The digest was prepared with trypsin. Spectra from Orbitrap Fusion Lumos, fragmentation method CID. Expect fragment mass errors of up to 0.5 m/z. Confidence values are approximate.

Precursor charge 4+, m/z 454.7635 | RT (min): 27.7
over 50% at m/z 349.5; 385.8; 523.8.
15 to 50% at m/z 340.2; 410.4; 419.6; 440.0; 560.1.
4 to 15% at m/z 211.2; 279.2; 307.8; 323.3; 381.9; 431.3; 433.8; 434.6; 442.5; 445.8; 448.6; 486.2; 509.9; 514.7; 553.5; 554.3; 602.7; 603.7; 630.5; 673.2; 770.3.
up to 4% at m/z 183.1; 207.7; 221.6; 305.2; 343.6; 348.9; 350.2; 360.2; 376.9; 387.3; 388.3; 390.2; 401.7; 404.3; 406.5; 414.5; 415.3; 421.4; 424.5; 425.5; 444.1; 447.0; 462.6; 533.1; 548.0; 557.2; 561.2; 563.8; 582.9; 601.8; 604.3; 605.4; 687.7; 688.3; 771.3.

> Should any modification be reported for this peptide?
Yes, as follows: a TMTpro tag on the N-terminus and a TMTpro tag on K4.

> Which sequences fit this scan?
(+304.21)-HDGK(+304.21)PLEAANR
P(correct): 0.99

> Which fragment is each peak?
y_3	360.2
y_7++	385.8
b_6+++	419.6
y_4	431.3
b_4++	523.8
b_2	557.2
y_5	560.1
y_5 isotope	561.2
y_6	673.2
y_7	770.3
y_7 isotope	771.3

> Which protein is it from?
Titin (TTN, Q8WZ42), residues 1740 to 1750.

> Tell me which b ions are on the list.
b2, b4 and b6.